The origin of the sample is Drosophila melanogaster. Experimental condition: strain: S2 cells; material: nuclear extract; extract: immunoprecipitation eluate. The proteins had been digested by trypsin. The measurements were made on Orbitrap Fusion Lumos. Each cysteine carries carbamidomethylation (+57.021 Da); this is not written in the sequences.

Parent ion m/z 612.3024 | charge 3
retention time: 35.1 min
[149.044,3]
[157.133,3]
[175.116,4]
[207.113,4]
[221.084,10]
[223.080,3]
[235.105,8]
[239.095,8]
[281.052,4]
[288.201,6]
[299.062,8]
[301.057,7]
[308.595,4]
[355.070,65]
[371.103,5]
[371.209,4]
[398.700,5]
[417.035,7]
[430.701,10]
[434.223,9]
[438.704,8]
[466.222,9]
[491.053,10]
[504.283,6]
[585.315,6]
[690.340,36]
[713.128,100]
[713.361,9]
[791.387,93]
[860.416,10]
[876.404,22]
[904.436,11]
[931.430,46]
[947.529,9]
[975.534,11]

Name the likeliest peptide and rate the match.
ANREELM[Oxidation]AITGESELR, 99%

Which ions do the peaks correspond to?
mz,ion
175.12,y1
288.20,y2
430.70,b7(2+)
466.22,b8(2+)
504.28,y4
690.34,y6
713.36,b6
791.39,y7
931.43,b8

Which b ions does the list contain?
b6, b7 and b8.

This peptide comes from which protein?
IP18173p (Sec20, Q9VNI9), residues 104 to 119.

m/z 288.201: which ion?
You are looking at y2 at m/z 288.201, which corresponds to the last 2 residues (LR), charge 1+.

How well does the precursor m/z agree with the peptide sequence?
The calculated m/z is 612.3036, so the error is -2.0 ppm.